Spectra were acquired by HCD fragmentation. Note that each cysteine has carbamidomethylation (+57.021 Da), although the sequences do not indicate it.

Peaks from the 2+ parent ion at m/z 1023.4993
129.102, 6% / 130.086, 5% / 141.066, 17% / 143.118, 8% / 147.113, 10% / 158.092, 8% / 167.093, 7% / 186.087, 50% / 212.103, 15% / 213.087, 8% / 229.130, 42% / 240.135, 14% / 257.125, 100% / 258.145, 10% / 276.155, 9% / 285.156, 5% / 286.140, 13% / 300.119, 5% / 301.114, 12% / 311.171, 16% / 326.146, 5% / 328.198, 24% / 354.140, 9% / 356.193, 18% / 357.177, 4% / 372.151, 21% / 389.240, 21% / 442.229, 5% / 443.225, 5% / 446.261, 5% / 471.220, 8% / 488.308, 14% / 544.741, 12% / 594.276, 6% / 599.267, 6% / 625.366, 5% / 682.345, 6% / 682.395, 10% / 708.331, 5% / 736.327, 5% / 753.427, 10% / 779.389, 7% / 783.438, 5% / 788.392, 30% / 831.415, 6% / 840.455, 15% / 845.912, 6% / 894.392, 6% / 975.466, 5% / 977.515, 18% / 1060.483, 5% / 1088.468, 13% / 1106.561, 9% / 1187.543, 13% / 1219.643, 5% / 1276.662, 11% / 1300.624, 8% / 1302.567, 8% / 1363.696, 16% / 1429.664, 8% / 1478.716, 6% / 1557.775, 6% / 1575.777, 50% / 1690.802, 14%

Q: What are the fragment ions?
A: 446.261: y(4), 753.427: y(7) +AHV, 840.455: y(8) +S, 977.515: y(9) +H, 1106.561: y(10) +E, 1219.643: y(11) +L, 1276.662: y(12) +G, 1363.696: y(13) +S, 1478.716: y(14) +D, 1575.777: y(15) +P, 788.392: y(15)++, 1690.802: y(16) +D, 845.912: y(16)++, 186.087: b(3) +GGA, 257.125: b(4) +A, 356.193: b(5) +V, 471.220: b(6) +D, 1557.775: y(15)-H2O, 779.389: y(15)-H2O++, 158.092: a(3), 229.130: a(4), 328.198: a(5), 443.225: a(6), 213.087: internal DP, 240.135: internal EK-H2O, 258.145: internal EK, 286.140: internal AVD, 300.119: internal PDS, 354.140: internal EHS, 357.177: internal AAVD, 599.267: internal PDSGLE

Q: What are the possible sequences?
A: {"GGAAVDPDSGLEHSAHVLEKG": 0.99}

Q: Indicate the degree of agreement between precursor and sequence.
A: A theoretical m/z of 1023.4980 puts the error at +1.3 ppm.

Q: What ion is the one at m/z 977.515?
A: m/z 977.515 represents y(9), namely the last 9 residues (HSAHVLEKG), charge 1+.

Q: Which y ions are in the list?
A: y4, y7, y8, y9, y10, y11, y12, y13, y14, y15 and y16.

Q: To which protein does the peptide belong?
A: Poly [ADP-ribose] polymerase 1 (PARP1, P09874), residues 529 to 549.